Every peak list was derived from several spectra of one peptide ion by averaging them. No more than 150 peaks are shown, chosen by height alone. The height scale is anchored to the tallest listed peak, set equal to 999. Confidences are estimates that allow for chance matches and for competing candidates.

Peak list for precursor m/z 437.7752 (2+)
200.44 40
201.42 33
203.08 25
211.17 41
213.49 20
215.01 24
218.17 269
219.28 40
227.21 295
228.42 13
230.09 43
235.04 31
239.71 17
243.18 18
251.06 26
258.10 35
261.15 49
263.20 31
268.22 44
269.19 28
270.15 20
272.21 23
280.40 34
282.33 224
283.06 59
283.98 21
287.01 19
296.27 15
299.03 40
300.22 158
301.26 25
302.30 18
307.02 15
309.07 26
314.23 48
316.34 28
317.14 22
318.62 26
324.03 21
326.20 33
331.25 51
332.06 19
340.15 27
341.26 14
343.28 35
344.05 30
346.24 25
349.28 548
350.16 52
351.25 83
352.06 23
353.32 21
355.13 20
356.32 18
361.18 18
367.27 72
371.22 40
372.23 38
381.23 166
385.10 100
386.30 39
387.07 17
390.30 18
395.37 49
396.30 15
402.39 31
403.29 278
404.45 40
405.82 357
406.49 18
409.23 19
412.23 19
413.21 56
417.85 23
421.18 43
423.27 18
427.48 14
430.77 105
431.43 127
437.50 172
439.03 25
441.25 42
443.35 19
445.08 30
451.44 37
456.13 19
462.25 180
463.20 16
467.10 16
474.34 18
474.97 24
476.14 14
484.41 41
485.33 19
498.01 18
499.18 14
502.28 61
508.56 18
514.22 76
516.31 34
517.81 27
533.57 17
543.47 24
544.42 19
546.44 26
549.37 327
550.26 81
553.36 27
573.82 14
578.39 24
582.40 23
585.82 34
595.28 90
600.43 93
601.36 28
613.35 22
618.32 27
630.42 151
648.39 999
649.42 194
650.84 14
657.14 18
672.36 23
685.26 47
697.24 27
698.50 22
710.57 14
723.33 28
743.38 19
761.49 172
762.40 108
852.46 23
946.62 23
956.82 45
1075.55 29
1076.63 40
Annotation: 218.17 (y2) | 349.28 (y3) | 462.25 (y4) | 549.37 (y5) | 648.39 (y6) | 761.49 (y7) | 381.23 (y7++) | 227.21 (b2) | 326.20 (b3) | 413.21 (b4) | 331.25 (y3-H2O) | 630.42 (y6-H2O) | 395.37 (b4-H2O) | 350.16 (y3 13C) | 396.30 (b4-H2O 13C) | 463.20 (y4 13C) | 550.26 (y5 13C) | 649.42 (y6 13C) | 762.40 (y7 13C)
Suggested sequence: IIVSLMAK
How sure: 99%
Modifications: none | Chemical formula: C40H75N9O10S | Calculated monoisotopic mass: 873.5358 Da | Source protein: 3-dehydroquinate dehydratase (aroD, P05194) | Protein positions: 18-25 | Order taken from the database: A7-K8

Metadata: Material from Escherichia coli was analysed. For these spectra the fragmentation method was HCD. Fragments were measured at unit resolution, so match them within 0.5 m/z.